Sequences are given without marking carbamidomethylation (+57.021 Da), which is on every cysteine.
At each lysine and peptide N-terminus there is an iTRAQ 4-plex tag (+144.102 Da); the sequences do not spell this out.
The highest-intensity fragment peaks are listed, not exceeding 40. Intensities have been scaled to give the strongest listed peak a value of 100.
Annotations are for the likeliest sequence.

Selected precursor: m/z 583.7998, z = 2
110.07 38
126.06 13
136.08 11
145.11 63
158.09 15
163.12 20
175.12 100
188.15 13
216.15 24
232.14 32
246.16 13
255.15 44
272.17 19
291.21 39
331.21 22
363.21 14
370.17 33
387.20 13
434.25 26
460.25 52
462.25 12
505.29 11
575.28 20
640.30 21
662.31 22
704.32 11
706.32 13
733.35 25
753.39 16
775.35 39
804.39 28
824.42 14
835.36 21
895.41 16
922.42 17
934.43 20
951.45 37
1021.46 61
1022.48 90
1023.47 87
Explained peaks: y1 (175.12), y3 (387.20), y5 (575.28), y6 (662.31), y7 (733.35), y8 (804.39), y9 (951.45), b1 (216.15), b2 (363.21), b3 (434.25), b4 (505.29), y1-NH3 (158.09), y3-NH3 (370.17), y9-NH3 (934.43), a1 (188.15), whole tag (145.11)
Sequence: AFAASSTPDR
Posterior probability: 99%
Not ruled out: none close
Theoretical neutral mass: 1165.5849 Da
Precursor mass error: +0.1 ppm
Intensity explained: 39%
Cleavages seen: 7 of 9
Residues the ladder does not order: S6-T7, P8-D9

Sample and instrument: The sample was sourced from Mus musculus. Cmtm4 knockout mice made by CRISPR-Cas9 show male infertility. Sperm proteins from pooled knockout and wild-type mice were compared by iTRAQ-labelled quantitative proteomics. Recorded for this sample: material: sperm; itraq mix: Cmtm4 knockout and wild type. The digest was prepared with trypsin. MS instrument: Q Exactive.